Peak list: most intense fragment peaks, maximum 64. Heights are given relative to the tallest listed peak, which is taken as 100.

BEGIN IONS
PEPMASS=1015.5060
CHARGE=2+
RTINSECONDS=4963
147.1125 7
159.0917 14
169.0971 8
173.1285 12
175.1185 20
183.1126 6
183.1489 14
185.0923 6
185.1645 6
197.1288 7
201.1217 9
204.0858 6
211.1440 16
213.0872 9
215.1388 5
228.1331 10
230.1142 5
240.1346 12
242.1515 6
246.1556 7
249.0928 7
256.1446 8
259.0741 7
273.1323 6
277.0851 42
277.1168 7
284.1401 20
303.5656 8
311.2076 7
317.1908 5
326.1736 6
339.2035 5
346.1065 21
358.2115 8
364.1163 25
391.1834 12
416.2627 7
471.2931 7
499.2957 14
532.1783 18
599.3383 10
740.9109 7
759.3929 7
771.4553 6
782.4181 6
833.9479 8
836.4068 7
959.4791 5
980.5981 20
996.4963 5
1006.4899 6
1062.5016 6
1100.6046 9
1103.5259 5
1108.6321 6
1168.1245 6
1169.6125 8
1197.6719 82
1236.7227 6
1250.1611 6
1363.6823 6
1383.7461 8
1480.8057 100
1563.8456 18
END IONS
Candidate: M[Oxidation]ESWPWPSGGAWLLVAAR
Confidence: very strong
Alternatives: nothing close
Formula: C95H136N24O24S; Intensity explained: 57%; Backbone bonds with an ion: 9 of 17; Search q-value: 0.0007; From protein: 11-beta-hydroxysteroid dehydrogenase type 2 (HSD11B2, F1N3U0); Location: 1-18; Organism: Bos taurus; Neutral mass: 2028.997 Da; Residues the ladder does not order: M1-E2, P7-L14
Identified fragments: 175.12 = y1 +R; 246.16 = y2 +A; 317.19 = y3 +A; 416.26 = y4 +V; 1197.67 = y12; 599.34 = y12²⁺; 1383.75 = y13 +W; 1480.81 = y14 +P; 740.91 = y14²⁺; 833.95 = y15²⁺ +W; 277.09 = b2 +M[Oxidation]E; 364.12 = b3 +S; 213.09 = b2-CH4SO; 259.07 = b2-H2O; 346.11 = b3-H2O; 532.18 = b4-H2O; 249.09 = a2; 1006.49 = precursor-H2O²⁺; 185.09 = internal PS; 242.15 = internal VAA; 256.14 = internal WP-CO; 284.14 = internal WP; 159.09 = immonium W

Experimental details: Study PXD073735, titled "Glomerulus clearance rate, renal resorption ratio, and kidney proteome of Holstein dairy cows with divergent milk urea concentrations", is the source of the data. The sample analysed here came from Bos taurus. Experimental condition: strain: German Holstein; material: kidney cortex and medulla; medium: total mixed ration, 15% crude protein. Peptides were generated by digestion with trypsin. Instrument: Q Exactive HF.